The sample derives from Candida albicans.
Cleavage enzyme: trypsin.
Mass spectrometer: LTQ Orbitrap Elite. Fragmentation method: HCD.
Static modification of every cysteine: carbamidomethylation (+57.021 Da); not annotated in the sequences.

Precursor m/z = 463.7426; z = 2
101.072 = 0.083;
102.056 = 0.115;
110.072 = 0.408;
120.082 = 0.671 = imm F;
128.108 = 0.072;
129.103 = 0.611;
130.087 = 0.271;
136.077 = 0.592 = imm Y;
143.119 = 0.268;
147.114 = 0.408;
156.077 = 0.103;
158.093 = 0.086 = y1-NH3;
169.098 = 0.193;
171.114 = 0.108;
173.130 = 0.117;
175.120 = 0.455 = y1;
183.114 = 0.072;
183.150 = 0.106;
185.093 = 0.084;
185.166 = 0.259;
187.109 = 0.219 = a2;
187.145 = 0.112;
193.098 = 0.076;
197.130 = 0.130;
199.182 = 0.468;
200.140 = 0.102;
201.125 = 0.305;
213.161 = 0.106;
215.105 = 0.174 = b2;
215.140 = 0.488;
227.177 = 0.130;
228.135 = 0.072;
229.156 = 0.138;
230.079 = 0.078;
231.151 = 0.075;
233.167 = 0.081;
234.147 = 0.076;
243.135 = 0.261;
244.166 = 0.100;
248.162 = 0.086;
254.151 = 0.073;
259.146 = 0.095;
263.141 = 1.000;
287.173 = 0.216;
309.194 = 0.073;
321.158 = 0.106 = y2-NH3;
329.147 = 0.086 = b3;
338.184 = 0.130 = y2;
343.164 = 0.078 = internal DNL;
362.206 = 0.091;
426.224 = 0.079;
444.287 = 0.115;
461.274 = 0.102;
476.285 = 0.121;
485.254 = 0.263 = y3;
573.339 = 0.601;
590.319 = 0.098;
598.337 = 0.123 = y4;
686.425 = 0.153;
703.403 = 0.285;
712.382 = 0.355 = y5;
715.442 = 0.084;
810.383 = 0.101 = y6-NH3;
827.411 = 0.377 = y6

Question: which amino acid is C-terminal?
Arginine, R.

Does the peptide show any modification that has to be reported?
No, nothing to report.

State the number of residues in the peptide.
The peptide has 7 residues.

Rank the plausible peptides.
{"VDNLFYR": 0.99}

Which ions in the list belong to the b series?
b2 and b3.